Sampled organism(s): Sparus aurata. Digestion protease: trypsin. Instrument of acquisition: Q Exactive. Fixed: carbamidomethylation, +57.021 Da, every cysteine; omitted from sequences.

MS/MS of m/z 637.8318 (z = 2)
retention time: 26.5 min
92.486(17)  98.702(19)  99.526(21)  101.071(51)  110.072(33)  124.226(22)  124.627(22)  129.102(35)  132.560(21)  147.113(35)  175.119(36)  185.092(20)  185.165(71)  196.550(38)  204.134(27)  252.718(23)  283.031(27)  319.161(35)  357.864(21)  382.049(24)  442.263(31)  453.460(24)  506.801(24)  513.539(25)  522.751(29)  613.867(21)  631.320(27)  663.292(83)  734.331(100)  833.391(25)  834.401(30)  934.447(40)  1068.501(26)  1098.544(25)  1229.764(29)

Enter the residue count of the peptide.
It has 13 residues.

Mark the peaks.
y8+	734.331
y7+	663.292
a2+	185.165
imm Q	101.071
y10+	934.447
y1+	147.113
y3+	319.161
y1-H2O+	129.102
b4+	442.263
y11-H2O++	522.751
y2+	204.134
y9+	833.391

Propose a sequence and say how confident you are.
VLQTVAGGETDGK - 0.99

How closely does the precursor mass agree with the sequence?
We calculate m/z 637.8330, so the error is -1.8 ppm.

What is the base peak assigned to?
m/z 734.331, ion y8+, the last 8 residues (AGGETDGK), charge 1+.

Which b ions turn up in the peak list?
b4.